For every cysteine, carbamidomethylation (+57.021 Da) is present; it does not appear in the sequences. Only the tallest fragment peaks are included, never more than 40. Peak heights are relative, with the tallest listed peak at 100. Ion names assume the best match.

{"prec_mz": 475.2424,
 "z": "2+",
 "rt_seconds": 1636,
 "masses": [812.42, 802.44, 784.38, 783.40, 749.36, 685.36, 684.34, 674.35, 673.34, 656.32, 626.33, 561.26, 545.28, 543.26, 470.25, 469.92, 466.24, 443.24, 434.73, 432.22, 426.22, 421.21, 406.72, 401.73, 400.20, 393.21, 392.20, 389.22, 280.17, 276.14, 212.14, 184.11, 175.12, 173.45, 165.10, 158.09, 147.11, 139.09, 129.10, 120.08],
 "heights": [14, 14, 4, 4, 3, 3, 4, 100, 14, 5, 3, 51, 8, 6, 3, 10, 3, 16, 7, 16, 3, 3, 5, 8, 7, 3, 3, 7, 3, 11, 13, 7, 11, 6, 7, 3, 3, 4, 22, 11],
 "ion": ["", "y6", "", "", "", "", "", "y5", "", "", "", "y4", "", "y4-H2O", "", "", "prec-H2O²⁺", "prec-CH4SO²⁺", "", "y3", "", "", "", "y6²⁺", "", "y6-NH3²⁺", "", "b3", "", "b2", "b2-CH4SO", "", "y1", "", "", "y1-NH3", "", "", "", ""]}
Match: M[+15.9949]KLEQER, secure
Elemental formula: C38H68N12O14S
Precursor mass error: +0.4 ppm
Matched intensity: 61%
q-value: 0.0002
Residues the ladder does not order: Q5-E6

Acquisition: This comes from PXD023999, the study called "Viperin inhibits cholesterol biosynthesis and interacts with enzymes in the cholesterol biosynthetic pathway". The sample was prepared from Homo sapiens. Experimental condition: strain: HEK293T; material: cells; genotype: 3x-FLAG empty vector; treatment: anti-FLAG pull-down; extract: anti-FLAG immunoprecipitation. Proteins were proteolysed with trypsin. Acquisition details: instrument Orbitrap Fusion, fragmentation HCD.